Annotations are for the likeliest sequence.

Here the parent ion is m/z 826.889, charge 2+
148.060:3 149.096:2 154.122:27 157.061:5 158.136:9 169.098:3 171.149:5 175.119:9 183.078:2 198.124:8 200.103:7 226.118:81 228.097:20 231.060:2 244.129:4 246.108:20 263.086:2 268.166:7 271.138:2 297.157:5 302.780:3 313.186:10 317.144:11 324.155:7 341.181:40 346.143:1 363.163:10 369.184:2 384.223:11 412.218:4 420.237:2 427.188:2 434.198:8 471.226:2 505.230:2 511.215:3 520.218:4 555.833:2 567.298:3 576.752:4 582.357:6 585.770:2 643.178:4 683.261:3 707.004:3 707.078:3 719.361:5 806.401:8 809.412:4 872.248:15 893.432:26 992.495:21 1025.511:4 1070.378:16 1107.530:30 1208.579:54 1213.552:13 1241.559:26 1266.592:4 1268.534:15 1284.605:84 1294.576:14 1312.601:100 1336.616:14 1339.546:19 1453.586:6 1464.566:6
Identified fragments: none
Peptide call: none found

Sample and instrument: The biological material was derived from Chlamydomonas reinhardtii. The study maps in vivo protease substrates of the two metacaspases (type I and type II) of the green alga Chlamydomonas reinhardtii under standard conditions and salt stress. Wild type and each metacaspase mutant were differentially labelled at protein N-termini, mixed 1:1, and N-terminal peptides enriched, giving four mixed samples (two mutants by two conditions). The sample was digested using trypsin. The mass spectrometer used for acquisition was Q Exactive HF.